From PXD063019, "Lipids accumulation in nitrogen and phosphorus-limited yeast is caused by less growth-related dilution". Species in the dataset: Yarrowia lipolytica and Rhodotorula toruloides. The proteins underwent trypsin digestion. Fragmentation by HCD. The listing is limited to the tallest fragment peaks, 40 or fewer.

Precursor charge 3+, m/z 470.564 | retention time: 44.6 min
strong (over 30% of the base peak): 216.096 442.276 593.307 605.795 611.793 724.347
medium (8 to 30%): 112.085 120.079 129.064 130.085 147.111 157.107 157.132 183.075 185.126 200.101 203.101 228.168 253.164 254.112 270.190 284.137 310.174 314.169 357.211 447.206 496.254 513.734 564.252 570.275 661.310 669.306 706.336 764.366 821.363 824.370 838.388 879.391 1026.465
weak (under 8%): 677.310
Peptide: AQAIFDSISHHPS
Confidence: 99%
Molecular formula: C62H92N18O20; Theoretical neutral mass: 1408.6735 Da; Cleavages seen: 7 of 12; Measured neutral mass: 1408.670 Da; Termini: one end was not made by the enzyme; Stretches of unproven order: A1-Q2, S7-I8, S9-H11, P12-S13
Assignments: 120.08 [immonium F], 183.08 [b2-17], 200.10 [b2], 203.10 [y2], 254.11 [b3-17], 513.73 [y9^2], 564.25 [y5], 570.28 [y10^2], 605.80 [y11^2], 661.31 [y12-17^2], 764.37 [y7], 879.39 [y8], 1026.47 [y9]